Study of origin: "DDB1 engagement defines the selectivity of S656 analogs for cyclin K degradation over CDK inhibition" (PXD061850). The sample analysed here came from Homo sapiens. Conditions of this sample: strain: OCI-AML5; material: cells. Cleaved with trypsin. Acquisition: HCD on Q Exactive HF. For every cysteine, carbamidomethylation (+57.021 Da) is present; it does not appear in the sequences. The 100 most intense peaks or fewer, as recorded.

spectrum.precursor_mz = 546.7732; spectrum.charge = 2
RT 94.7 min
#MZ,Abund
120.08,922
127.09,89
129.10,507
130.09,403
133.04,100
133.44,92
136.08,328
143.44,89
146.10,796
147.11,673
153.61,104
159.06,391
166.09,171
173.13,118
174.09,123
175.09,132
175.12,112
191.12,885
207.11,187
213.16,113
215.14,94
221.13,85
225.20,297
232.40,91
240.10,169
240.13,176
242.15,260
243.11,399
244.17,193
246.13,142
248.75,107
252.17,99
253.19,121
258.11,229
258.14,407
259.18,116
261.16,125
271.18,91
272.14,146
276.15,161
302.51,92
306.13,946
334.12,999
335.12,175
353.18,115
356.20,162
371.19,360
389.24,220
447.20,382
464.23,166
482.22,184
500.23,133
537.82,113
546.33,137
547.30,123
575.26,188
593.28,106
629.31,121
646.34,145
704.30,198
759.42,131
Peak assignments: b2 334.12, a2 306.13, imm. F 120.08, a1 146.10, y1 147.11, y1-H2O 129.10, y2-H2O 258.14, y1-NH3 130.09, b3 447.20, internal IQE 371.19, internal IQ 242.15, internal QE 258.11, y3 389.24, b5 704.30, b4 575.26, b2 13C 335.12, internal QE-H2O 240.10, y2 276.15, y5 646.34, internal QEIE 500.23, y6 759.42, b1 174.09, y5-NH3 629.31, internal IQE-H2O 353.18, imm. C(cam) 133.04
Ranked matches: {"[Delta:H(2)C(2)]-FCIQEIEK": "90%"}
Error: -0.3 ppm
Backbone bonds with an ion: 7 of 7
Protein: RRP12-like protein (RRP12, Q5JTH9)
Position in protein: 287-294
Measured neutral mass: 1091.532 Da